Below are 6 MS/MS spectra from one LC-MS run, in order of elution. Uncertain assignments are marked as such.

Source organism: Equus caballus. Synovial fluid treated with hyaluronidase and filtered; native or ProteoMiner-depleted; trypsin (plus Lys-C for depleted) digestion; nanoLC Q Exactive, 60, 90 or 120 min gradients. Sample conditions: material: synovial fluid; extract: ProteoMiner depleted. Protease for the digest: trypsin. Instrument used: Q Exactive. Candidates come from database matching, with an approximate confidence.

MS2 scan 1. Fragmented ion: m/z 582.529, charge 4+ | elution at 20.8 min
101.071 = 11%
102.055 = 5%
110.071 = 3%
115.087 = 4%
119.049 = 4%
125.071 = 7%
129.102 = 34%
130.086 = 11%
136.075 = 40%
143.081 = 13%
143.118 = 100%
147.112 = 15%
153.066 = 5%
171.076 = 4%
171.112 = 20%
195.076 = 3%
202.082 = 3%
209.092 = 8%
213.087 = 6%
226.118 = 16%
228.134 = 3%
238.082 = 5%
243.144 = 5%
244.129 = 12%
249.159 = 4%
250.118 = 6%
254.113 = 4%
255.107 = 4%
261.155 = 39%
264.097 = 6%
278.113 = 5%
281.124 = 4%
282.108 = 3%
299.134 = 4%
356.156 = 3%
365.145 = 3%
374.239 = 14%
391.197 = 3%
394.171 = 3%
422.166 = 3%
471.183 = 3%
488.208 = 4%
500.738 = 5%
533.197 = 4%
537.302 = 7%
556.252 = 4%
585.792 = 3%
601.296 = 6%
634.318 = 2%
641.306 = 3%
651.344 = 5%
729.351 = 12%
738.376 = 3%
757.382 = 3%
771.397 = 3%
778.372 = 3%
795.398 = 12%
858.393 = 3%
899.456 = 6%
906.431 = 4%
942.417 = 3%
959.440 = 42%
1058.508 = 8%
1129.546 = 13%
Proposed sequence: none found

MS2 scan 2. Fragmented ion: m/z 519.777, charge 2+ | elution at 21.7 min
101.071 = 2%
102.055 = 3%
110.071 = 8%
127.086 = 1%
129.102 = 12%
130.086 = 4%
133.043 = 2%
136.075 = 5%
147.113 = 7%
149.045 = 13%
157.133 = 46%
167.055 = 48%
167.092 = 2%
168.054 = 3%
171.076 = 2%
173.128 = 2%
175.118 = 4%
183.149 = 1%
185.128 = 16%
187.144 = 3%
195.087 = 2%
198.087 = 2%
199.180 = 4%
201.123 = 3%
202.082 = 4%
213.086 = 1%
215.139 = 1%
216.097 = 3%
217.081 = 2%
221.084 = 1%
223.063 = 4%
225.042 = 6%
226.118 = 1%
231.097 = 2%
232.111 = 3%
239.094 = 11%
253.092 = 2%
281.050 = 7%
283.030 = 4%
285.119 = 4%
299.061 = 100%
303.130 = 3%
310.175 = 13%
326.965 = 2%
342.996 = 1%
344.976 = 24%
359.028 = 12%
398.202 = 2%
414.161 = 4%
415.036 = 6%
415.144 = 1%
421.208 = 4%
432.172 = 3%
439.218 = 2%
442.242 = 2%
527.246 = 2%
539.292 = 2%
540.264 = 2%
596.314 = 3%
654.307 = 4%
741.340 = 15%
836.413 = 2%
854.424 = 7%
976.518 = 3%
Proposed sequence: ALLSNTEYK [very high]
Calculated mass: 1037.5393 Da; Taxon: Equus caballus
Fragment annotation:
101.071 = 2% none
102.055 = 3% immonium E
110.071 = 8% none
127.086 = 1% none
129.102 = 12% y1-H2O
130.086 = 4% y1-NH3
133.043 = 2% none
136.075 = 5% immonium Y
147.113 = 7% y1
149.045 = 13% none
157.133 = 46% a2
167.055 = 48% none
167.092 = 2% none
168.054 = 3% none
171.076 = 2% none
173.128 = 2% none
175.118 = 4% none
183.149 = 1% none
185.128 = 16% b2
187.144 = 3% none
195.087 = 2% none
198.087 = 2% none
199.180 = 4% none
201.123 = 3% none
202.082 = 4% none
213.086 = 1% none
215.139 = 1% none
216.097 = 3% none
217.081 = 2% none
221.084 = 1% none
223.063 = 4% none
225.042 = 6% none
226.118 = 1% none
231.097 = 2% none
232.111 = 3% none
239.094 = 11% none
253.092 = 2% none
281.050 = 7% none
283.030 = 4% none
285.119 = 4% int. SNT-H2O
299.061 = 100% none
303.130 = 3% int. SNT
310.175 = 13% y2
326.965 = 2% none
342.996 = 1% none
344.976 = 24% none
359.028 = 12% none
398.202 = 2% none
414.161 = 4% none
415.036 = 6% none
415.144 = 1% none
421.208 = 4% y3-H2O
432.172 = 3% int. SNTE
439.218 = 2% y3
442.242 = 2% none
527.246 = 2% none
539.292 = 2% none
540.264 = 2% y4
596.314 = 3% none
654.307 = 4% y5
741.340 = 15% y6
836.413 = 2% y7-H2O
854.424 = 7% y7
976.518 = 3% none

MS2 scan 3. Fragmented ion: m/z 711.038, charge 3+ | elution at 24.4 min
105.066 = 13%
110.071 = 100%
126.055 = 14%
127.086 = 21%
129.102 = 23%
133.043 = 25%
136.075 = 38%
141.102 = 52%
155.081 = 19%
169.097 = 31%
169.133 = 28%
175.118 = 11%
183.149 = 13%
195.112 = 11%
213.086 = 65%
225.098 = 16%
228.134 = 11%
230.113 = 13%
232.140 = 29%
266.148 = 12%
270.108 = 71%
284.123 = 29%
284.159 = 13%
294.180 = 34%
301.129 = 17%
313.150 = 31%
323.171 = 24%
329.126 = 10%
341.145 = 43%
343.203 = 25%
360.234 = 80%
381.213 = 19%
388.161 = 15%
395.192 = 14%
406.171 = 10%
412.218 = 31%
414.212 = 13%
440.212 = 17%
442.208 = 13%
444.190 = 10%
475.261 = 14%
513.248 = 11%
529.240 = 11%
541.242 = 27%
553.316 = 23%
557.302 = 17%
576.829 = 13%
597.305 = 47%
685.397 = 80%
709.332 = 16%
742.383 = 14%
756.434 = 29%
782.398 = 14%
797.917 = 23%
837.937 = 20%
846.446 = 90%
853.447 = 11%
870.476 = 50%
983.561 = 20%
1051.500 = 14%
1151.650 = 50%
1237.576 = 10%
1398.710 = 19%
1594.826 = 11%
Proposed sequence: VGPDAPPVSC[Carbamidomethyl]PALNAPLDGRK [very high]
Calculated mass: 2130.0892 Da; Taxon: Equus caballus
Fragment annotation:
105.066 = 13% none
110.071 = 100% none
126.055 = 14% none
127.086 = 21% none
129.102 = 23% a2
133.043 = 25% immonium C(cam)
136.075 = 38% none
141.102 = 52% none
155.081 = 19% none
169.097 = 31% none
169.133 = 28% none
175.118 = 11% none
183.149 = 13% none
195.112 = 11% none
213.086 = 65% none
225.098 = 16% none
228.134 = 11% none
230.113 = 13% none
232.140 = 29% none
266.148 = 12% int. APP
270.108 = 71% int. GPD
284.123 = 29% int. PDA
284.159 = 13% int. PVS
294.180 = 34% int. PPV
301.129 = 17% none
313.150 = 31% none
323.171 = 24% none
329.126 = 10% int. C[Carbamidomethyl]PA
341.145 = 43% int. GPDA
343.203 = 25% y6++
360.234 = 80% y3
381.213 = 19% int. PPVS
388.161 = 15% none
395.192 = 14% none
406.171 = 10% none
412.218 = 31% a5
414.212 = 13% none
440.212 = 17% b5
442.208 = 13% int. C[Carbamidomethyl]PAL
444.190 = 10% int. PVSC[Carbamidomethyl]
475.261 = 14% y4
513.248 = 11% none
529.240 = 11% none
541.242 = 27% int. PPVSC[Carbamidomethyl]
553.316 = 23% none
557.302 = 17% none
576.829 = 13% none
597.305 = 47% none
685.397 = 80% y6
709.332 = 16% none
742.383 = 14% none
756.434 = 29% y7
782.398 = 14% none
797.917 = 23% y15++
837.937 = 20% y16-NH3++
846.446 = 90% y16++
853.447 = 11% y8-NH3
870.476 = 50% y8
983.561 = 20% y9
1051.500 = 14% none
1151.650 = 50% y11
1237.576 = 10% none
1398.710 = 19% y13
1594.826 = 11% y15

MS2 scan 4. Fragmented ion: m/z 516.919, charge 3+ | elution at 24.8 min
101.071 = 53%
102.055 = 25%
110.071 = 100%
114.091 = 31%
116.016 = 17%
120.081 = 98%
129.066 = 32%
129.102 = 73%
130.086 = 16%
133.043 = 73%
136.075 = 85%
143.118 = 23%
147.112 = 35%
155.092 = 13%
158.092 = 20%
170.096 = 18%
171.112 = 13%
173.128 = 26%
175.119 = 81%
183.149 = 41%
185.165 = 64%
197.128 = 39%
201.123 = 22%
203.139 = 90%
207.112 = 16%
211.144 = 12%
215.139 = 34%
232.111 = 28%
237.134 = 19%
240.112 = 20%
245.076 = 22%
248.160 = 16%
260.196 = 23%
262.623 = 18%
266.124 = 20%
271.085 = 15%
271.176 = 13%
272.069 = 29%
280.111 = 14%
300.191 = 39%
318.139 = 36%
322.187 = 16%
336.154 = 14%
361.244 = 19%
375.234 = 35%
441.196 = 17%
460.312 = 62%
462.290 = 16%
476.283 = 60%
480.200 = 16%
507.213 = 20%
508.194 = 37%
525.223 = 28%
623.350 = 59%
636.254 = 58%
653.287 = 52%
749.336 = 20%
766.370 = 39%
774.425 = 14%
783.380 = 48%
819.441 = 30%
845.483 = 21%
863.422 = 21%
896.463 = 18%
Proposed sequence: QC[Carbamidomethyl]VHQLC[Carbamidomethyl]FTSLR [very high]
Calculated mass: 1547.7337 Da; Taxon: Equus caballus
Fragment annotation:
101.071 = 53% a1
102.055 = 25% none
110.071 = 100% immonium H
114.091 = 31% none
116.016 = 17% none
120.081 = 98% immonium F
129.066 = 32% none
129.102 = 73% none
130.086 = 16% none
133.043 = 73% immonium C(cam)
136.075 = 85% none
143.118 = 23% none
147.112 = 35% none
155.092 = 13% none
158.092 = 20% y1-NH3
170.096 = 18% none
171.112 = 13% none
173.128 = 26% int. SL-CO
175.119 = 81% y1
183.149 = 41% none
185.165 = 64% none
197.128 = 39% none
201.123 = 22% int. SL
203.139 = 90% none
207.112 = 16% none
211.144 = 12% none
215.139 = 34% none
232.111 = 28% none
237.134 = 19% int. VH
240.112 = 20% none
245.076 = 22% none
248.160 = 16% none
260.196 = 23% none
262.623 = 18% none
266.124 = 20% int. HQ
271.085 = 15% b2-H2O
271.176 = 13% y2-NH3
272.069 = 29% b2-NH3
280.111 = 14% none
300.191 = 39% none
318.139 = 36% b5-H2O++
322.187 = 16% none
336.154 = 14% int. FTS
361.244 = 19% none
375.234 = 35% y3
441.196 = 17% none
460.312 = 62% none
462.290 = 16% none
476.283 = 60% y4
480.200 = 16% none
507.213 = 20% b4-H2O
508.194 = 37% b4-NH3
525.223 = 28% b4
623.350 = 59% y5
636.254 = 58% b5-NH3
653.287 = 52% b5
749.336 = 20% b6-NH3
766.370 = 39% b6
774.425 = 14% none
783.380 = 48% y6
819.441 = 30% none
845.483 = 21% none
863.422 = 21% none
896.463 = 18% y7

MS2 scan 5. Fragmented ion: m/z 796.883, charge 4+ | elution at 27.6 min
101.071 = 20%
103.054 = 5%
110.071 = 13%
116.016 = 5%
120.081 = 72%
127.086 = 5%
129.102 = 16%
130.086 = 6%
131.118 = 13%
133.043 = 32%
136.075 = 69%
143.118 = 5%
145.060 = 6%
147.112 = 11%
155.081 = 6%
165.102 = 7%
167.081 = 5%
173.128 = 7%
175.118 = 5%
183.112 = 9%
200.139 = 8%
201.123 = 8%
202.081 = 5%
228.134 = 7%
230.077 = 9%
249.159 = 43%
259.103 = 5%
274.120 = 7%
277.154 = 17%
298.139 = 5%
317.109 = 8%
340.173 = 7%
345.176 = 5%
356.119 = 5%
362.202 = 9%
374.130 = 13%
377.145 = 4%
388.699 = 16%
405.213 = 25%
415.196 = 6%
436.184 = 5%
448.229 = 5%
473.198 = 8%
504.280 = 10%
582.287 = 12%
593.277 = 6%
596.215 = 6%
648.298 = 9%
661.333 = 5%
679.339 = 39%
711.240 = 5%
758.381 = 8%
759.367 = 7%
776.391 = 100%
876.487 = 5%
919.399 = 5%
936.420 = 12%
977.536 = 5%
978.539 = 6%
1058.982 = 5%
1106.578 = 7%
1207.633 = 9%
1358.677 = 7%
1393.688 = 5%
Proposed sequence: YIQVVYLHNNNISAVGSNDFC[Carbamidomethyl]PPGYNTK [high]
Calculated mass: 3183.5084 Da; Taxon: Equus caballus
Fragment annotation:
101.071 = 20% immonium Q
103.054 = 5% none
110.071 = 13% immonium H
116.016 = 5% none
120.081 = 72% immonium F
127.086 = 5% int. PG-CO
129.102 = 16% y1-H2O
130.086 = 6% y1-NH3
131.118 = 13% none
133.043 = 32% immonium C(cam)
136.075 = 69% immonium Y
143.118 = 5% none
145.060 = 6% int. GS
147.112 = 11% y1
155.081 = 6% int. PG
165.102 = 7% none
167.081 = 5% none
173.128 = 7% none
175.118 = 5% none
183.112 = 9% none
200.139 = 8% int. QV-CO
201.123 = 8% none
202.081 = 5% int. SN
228.134 = 7% int. QV
230.077 = 9% int. ND
249.159 = 43% a2
259.103 = 5% int. GSN
274.120 = 7% none
277.154 = 17% b2
298.139 = 5% none
317.109 = 8% int. SND
340.173 = 7% y6++
345.176 = 5% y3-NH3
356.119 = 5% none
362.202 = 9% y3
374.130 = 13% int. GSND
377.145 = 4% int. NDF
388.699 = 16% y7++
405.213 = 25% b3
415.196 = 6% int. PPGY
436.184 = 5% int. GYNT
448.229 = 5% none
473.198 = 8% none
504.280 = 10% b4
582.287 = 12% y5
593.277 = 6% none
596.215 = 6% none
648.298 = 9% none
661.333 = 5% y6-H2O
679.339 = 39% y6
711.240 = 5% none
758.381 = 8% y7-H2O
759.367 = 7% y7-NH3
776.391 = 100% y7
876.487 = 5% none
919.399 = 5% y8-NH3
936.420 = 12% y8
977.536 = 5% none
978.539 = 6% none
1058.982 = 5% none
1106.578 = 7% none
1207.633 = 9% none
1358.677 = 7% b11
1393.688 = 5% none
Probable second peptide in the scan: VTDATETTITISWR (2+, m/z 797.41): 175.12: y1 | 201.12: b2 | 448.23: y3 | 876.49: y7 | 977.54: y8 | 1106.58: y9 | 1207.63: y10 | 1393.69: y12

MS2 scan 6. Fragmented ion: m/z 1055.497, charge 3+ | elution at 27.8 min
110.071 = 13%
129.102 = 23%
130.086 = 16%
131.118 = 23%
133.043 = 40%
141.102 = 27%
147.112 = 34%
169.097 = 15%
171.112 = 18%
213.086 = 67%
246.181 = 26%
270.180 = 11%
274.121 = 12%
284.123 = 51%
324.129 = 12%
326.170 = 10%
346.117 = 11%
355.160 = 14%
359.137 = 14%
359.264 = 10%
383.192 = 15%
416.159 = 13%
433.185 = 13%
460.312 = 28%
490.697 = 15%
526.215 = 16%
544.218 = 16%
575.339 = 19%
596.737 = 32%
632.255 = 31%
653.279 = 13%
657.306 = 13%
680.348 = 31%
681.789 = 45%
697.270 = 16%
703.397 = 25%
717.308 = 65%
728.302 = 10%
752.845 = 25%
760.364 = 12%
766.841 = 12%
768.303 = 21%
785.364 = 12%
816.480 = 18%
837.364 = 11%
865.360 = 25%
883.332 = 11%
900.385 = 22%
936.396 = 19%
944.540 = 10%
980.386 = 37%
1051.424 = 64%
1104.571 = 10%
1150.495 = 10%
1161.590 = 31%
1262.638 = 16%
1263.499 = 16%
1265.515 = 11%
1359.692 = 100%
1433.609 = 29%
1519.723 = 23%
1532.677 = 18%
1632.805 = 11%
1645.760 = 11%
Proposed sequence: APDAGGC[Carbamidomethyl]VHADPDLGVLC[Carbamidomethyl]PTGC[Carbamidomethyl]QLQDTLVK [very high]
Calculated mass: 3163.4737 Da; Taxon: Equus caballus
Fragment annotation:
110.071 = 13% immonium H
129.102 = 23% y1-H2O
130.086 = 16% y1-NH3
131.118 = 23% none
133.043 = 40% immonium C(cam)
141.102 = 27% a2
147.112 = 34% y1
169.097 = 15% b2
171.112 = 18% int. LG
213.086 = 67% int. PD
246.181 = 26% y2
270.180 = 11% int. LGV
274.121 = 12% int. LC[Carbamidomethyl]
284.123 = 51% b3
324.129 = 12% int. HAD
326.170 = 10% int. PDL
346.117 = 11% int. GC[Carbamidomethyl]Q
355.160 = 14% b4
359.137 = 14% int. C[Carbamidomethyl]PT
359.264 = 10% y3
383.192 = 15% int. PDLG
416.159 = 13% int. C[Carbamidomethyl]PTG
433.185 = 13% b9++
460.312 = 28% y4
490.697 = 15% none
526.215 = 16% b11++
544.218 = 16% int. PTGC[Carbamidomethyl]Q
575.339 = 19% y5
596.737 = 32% none
632.255 = 31% b13++
653.279 = 13% none
657.306 = 13% none
680.348 = 31% y12++
681.789 = 45% none
697.270 = 16% none
703.397 = 25% y6
717.308 = 65% b15++
728.302 = 10% b8
752.845 = 25% none
760.364 = 12% y13++
766.841 = 12% b16++
768.303 = 21% none
785.364 = 12% none
816.480 = 18% y7
837.364 = 11% a9
865.360 = 25% b9
883.332 = 11% none
900.385 = 22% none
936.396 = 19% b10
944.540 = 10% y8
980.386 = 37% none
1051.424 = 64% b11
1104.571 = 10% y9
1150.495 = 10% none
1161.590 = 31% y10
1262.638 = 16% y11
1263.499 = 16% b13
1265.515 = 11% none
1359.692 = 100% y12
1433.609 = 29% b15
1519.723 = 23% y13
1532.677 = 18% b16
1632.805 = 11% y14
1645.760 = 11% b17